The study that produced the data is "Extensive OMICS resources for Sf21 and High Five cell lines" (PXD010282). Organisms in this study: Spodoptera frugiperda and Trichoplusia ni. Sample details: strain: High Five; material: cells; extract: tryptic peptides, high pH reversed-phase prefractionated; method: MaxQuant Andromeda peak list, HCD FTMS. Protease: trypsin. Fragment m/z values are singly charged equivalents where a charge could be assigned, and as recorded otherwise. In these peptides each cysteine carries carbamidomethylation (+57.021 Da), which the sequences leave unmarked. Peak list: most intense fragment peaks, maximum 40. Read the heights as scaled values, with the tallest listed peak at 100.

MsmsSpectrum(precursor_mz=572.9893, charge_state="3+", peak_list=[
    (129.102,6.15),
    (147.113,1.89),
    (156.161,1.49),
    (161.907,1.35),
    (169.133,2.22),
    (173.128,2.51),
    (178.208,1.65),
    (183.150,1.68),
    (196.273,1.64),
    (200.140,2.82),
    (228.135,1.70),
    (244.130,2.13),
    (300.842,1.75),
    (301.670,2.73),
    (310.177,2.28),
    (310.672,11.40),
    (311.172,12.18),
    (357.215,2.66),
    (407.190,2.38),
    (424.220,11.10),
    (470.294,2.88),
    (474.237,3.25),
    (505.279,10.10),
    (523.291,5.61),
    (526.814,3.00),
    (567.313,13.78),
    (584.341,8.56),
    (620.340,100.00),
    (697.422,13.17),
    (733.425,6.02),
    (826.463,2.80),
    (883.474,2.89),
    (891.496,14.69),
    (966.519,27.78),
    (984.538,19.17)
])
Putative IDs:
  KDLLNLEGTIPVNYK | 0.99
Calculated mass: 1715.9458 Da
Error: +0.2 ppm
Intensity explained: 93%
Measured neutral mass: 1715.946 Da
Order not shown by the fragments: K1-D2, G8-T9
Ion assignments: 129.102 [y1-H2O+], 147.113 [y1+], 200.140 [int. LN-CO], 228.135 [int. LN], 244.130 [b2+], 310.177 [y2+], 310.672 [y5++], 311.172 [int. PVN], 357.215 [b3+], 407.190 [y3-NH3+], 424.220 [y3+], 470.294 [b4+], 474.237 [int. PVNY], 505.279 [y4-H2O+], 523.291 [y4+], 567.313 [y10++], 584.341 [b5+], 620.340 [y5+], 697.422 [b6+], 733.425 [y6+], 826.463 [b7+], 891.496 [y8+], 966.519 [b9-H2O+], 984.538 [b9+]